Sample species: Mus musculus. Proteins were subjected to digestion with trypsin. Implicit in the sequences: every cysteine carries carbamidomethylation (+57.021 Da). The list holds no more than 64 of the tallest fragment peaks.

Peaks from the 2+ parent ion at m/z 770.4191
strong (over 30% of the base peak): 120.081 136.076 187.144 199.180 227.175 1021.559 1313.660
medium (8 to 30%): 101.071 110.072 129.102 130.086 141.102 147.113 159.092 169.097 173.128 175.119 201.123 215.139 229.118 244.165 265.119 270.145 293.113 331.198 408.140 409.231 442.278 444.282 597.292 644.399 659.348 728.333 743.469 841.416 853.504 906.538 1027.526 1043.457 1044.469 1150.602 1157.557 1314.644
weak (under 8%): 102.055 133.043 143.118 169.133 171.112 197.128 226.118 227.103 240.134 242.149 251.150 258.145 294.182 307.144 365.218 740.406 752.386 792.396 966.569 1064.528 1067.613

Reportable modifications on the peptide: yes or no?
No modification to report.

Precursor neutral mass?
From (m/z − 1.00728) × 2 we get 1538.824 Da.

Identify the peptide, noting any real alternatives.
LIYEDYVSILSPK [confident]

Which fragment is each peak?
102.055 imm E, 129.102 y1-H2O, 130.086 y1-NH3, 136.076 imm Y, 147.113 y1, 173.128 SI-CO internal, 199.180 a2, 201.123 SI internal, 227.175 b2, 244.165 y2, 265.119 YE-CO internal, 293.113 YE internal, 331.198 y3, 408.140 YED internal, 444.282 y4, 644.399 y6, 743.469 y7, 906.538 y8, 1021.559 y9, 1150.602 y10, 1313.660 y11

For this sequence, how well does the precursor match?
Taking 770.4189 as the calculated m/z, the error equals +0.3 ppm.

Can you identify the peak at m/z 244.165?
The identity of the m/z 244.165 peak is y2: the last 2 residues (PK), charge 1+.